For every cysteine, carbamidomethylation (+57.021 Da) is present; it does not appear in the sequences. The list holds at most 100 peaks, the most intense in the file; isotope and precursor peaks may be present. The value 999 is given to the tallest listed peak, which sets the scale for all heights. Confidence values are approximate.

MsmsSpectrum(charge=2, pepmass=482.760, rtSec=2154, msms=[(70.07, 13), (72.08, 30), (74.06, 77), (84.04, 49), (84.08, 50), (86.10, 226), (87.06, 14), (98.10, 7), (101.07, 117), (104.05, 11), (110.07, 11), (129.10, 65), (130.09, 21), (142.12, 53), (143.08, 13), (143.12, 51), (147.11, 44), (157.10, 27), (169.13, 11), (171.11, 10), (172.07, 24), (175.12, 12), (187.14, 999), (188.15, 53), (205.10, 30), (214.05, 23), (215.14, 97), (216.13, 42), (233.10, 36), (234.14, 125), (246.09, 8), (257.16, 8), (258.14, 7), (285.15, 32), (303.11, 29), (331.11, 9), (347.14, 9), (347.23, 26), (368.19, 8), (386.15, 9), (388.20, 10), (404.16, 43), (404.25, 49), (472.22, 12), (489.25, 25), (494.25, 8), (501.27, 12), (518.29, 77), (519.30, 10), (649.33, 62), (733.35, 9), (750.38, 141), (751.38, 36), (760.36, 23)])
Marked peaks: 74.06 (a1); 84.08 (imm K-NH3); 86.10 (imm L/I); 87.06 (imm N); 104.05 (imm M); 129.10 (y1-H2O); 130.09 (y1-NH3); 143.12 (int. GL-CO); 147.11 (y1); 171.11 (int. GL); 172.07 (int. NG); 187.14 (a2); 188.15 (a2 13C); 205.10 (int. TM-CO); 215.14 (b2); 216.13 (y2-H2O); 233.10 (int. TM); 234.14 (y2); 246.09 (int. MN); 258.14 (int. GLS); 285.15 (int. NGL); 303.11 (int. MNG); 347.14 (int. TMN); 347.23 (y3); 404.16 (int. TMNG); 404.25 (y4); 501.27 (y5-NH3); 518.29 (y5); 519.30 (y5 13C); 649.33 (y6); 733.35 (y7-NH3); 750.38 (y7); 751.38 (y7 13C)
Hits:
1. TLTMNGLSK (99%)
Molecular formula: C40H73N11O14S
Calculated monoisotopic mass: 963.5059 Da
Matched intensity: 84%
Bond coverage: 7 of 8
Observed mass: 963.505 Da
Order not shown by the fragments: T1-L2

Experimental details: The origin of the sample is Hyphomicrobium sp. MC8b. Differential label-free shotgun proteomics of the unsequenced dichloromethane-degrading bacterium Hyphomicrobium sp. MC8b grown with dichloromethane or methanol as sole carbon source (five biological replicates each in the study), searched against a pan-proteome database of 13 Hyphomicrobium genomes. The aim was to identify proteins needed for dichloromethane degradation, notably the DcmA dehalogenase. Sample details: strain: MC8b; material: cells; medium: mineral minimal medium; time: exponential phase; genome: PRJEB40967. Proteins were cut into peptides with trypsin. Instrument for these spectra: Q Exactive HF.